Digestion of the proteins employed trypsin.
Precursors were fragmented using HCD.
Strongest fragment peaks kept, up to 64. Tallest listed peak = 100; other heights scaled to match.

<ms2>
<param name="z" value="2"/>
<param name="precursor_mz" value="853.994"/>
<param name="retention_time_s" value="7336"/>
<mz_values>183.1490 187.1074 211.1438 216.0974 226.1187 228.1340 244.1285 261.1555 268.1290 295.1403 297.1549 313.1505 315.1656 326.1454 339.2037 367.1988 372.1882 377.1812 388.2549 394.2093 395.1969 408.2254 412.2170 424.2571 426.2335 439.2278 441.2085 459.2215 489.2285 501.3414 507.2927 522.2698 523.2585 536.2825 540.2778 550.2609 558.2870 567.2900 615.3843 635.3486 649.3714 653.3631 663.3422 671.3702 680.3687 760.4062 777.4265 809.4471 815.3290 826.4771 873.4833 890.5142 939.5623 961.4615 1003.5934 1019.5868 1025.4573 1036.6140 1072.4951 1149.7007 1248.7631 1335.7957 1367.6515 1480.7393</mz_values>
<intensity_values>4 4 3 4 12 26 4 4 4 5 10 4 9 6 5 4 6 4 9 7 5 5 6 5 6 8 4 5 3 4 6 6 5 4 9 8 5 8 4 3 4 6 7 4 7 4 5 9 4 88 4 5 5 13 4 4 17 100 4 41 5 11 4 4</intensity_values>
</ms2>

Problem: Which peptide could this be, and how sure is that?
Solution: GSVQSVLPIPNNLGAIK
Posterior probability: 0.99

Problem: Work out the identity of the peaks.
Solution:
y4 388.25
y5 501.34
y6 615.38
y8 826.48
y9 939.56
y10 1036.61
y11 1149.70
y12 1248.76
y13 1335.80
b3 244.13
b4 372.19
b5 459.22
b6 558.29
b7 671.37
y8-NH3 809.45
y10-NH3 1019.59
b3-H2O 226.12
b5-H2O 441.21
b6-H2O 540.28
b7-H2O 653.36
int(LP-CO) 183.15
int(SV) 187.11
int(LP) 211.14
int(QS) 216.10
int(VQ) 228.13
int(SVQ-H2O) 297.15
int(SVQ) 315.17
int(PNN) 326.15
int(IPNN) 439.23
int(PIPNN) 536.28
int(PNNLGA) 567.29

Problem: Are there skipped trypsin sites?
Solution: No missed cleavages.

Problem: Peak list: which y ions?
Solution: y4, y5, y6, y8, y9, y10, y11, y12 and y13.

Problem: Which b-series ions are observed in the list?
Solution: b3, b4, b5, b6 and b7.

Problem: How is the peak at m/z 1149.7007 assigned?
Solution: m/z 1149.7007 is due to y11, that is, the last 11 residues (LPIPNNLGAIK), charge 1+.